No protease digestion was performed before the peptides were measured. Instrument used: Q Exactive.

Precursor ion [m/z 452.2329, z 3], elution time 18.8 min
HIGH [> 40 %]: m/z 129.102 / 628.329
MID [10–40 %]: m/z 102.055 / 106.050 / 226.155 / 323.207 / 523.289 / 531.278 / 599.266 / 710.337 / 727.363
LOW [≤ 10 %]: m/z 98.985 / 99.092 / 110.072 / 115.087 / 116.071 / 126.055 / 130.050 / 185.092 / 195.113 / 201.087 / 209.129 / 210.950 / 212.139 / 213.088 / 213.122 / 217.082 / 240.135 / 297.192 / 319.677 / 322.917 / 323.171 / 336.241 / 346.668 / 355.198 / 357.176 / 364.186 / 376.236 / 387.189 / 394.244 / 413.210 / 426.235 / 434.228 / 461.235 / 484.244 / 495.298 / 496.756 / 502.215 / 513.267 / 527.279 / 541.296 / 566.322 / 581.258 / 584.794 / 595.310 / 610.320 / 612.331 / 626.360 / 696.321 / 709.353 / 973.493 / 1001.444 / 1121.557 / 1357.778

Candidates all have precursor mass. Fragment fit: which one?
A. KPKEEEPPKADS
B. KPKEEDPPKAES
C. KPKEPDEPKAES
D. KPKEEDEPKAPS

B fits best. Matches (b and y ions) = 4 for A, 10 for B, 6 for C and 7 for D.

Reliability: 0.99
Identified fragments: 102.055 (immonium E), 106.050 (y1), 185.092 (internal DP-28), 195.113 (internal PP), 201.087 (internal AE), 209.129 (b2-17), 213.088 (internal DP), 217.082 (y2-18), 226.155 (b2), 297.192 (internal PKA), 323.207 (internal PPK), 336.241 (b3-18), 355.198 (internal PKE), 364.186 (b6(2+)), 387.189 (internal KEE), 394.244 (internal PPKA), 426.235 (internal PKAE), 434.228 (y4), 461.235 (b8(2+)), 484.244 (internal PKEE), 502.215 (internal KEED), 513.267 (y5-18), 523.289 (internal PPKAE), 531.278 (y5), 595.310 (b5-17), 599.266 (internal PKEED), 610.320 (y6-18), 612.331 (b5), 628.329 (y6), 696.321 (internal PKEEDP), 709.353 (b6-18), 710.337 (b6-17), 727.363 (b6), 1001.444 (y9)